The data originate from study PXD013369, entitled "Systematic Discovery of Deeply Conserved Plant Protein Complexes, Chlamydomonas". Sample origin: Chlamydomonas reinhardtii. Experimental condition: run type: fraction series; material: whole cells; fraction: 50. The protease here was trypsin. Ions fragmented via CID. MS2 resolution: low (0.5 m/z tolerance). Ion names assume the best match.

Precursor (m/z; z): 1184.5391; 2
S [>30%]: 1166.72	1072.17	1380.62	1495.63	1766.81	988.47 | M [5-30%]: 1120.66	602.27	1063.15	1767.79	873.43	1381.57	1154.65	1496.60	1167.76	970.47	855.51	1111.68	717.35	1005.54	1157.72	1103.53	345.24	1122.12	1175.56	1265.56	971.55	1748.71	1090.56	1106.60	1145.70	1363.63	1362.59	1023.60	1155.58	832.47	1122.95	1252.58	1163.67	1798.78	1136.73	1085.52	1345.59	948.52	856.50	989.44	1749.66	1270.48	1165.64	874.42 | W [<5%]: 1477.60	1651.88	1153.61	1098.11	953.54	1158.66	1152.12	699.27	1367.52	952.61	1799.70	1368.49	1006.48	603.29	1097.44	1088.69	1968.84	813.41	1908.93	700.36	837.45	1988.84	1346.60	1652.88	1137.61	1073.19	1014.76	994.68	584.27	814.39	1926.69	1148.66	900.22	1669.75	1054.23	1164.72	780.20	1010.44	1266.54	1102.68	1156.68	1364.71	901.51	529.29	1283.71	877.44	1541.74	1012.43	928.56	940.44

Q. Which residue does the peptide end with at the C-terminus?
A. Arginine, written R.

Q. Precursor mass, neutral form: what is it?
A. 2367.064 Da, found by subtracting 1.00728 from the m/z and multiplying the difference by 2.

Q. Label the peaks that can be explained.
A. 345.24 y3 +AVR, 602.27 y6 +AAD, 717.35 y7 +D, 873.43 y8 +R, 988.47 y9 +D, 1103.53 y10 +D, 1988.84 y17, 1023.60 y18^2 +G, 1072.17 y19^2 +P, 1120.66 y20^2 +P, 1005.54 b9, 1265.56 b11 +ME, 1380.62 b12 +D, 1495.63 b13 +D, 1651.88 b14 +R, 1766.81 b15 +D, 1908.93 b17 +AA, 584.27 y6-H2O, 699.27 y7-H2O, 855.51 y8-H2O, 970.47 y9-H2O, 1085.52 y10-H2O, 1345.59 y12-H2O, 1063.15 y19-H2O^2, 1111.68 y20-H2O^2, 1362.59 b12-H2O, 1477.60 b13-H2O, 1748.71 b15-H2O, 1175.56 parent-H2O^2, 603.29 y6 M+1, 874.42 y8 M+1, 971.55 y9-H2O M+1, 989.44 y9 M+1, 1006.48 b9 M+1, 1266.54 b11 M+1, 1381.57 b12 M+1, 1496.60 b13 M+1, 1652.88 b14 M+1, 1767.79 b15 M+1

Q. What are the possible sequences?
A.
- KPPGFAFMEMEDDRDAADAVR: near certain, 99%

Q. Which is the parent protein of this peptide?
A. Uncharacterized protein (CHLRE_09g408200v5, A8J4I2), residues 37 to 57.

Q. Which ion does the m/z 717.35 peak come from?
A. The m/z 717.35 peak is y7, meaning the last 7 residues (DAADAVR), charge 1+.

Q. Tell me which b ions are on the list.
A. b9, b11, b12, b13, b14, b15 and b17.